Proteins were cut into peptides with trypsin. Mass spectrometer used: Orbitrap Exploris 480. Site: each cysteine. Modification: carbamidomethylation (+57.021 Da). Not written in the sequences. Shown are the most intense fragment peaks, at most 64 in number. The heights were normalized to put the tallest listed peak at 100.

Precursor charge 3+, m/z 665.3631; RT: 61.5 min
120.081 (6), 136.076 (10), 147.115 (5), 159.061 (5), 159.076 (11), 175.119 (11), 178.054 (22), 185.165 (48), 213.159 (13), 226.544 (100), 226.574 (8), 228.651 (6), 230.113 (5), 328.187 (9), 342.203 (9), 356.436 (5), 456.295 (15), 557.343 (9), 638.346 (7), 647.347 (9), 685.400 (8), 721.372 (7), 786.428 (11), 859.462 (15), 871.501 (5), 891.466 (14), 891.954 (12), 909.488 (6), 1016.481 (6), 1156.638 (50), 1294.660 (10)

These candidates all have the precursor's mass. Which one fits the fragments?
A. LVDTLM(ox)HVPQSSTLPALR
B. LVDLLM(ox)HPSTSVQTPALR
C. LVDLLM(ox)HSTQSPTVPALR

Best fit: B

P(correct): 99%
Peak assignments: 175.119 y1, 185.165 a2, 213.159 b2, 228.651 y4++, 230.113 int QT, 328.187 b3, 342.203 int DLL, 456.295 y4, 557.343 y5, 638.346 y12-H2O++, 647.347 y12++, 685.400 y6, 859.462 y16-CH4SO++, 871.501 y8, 891.466 y16++, 1156.638 y11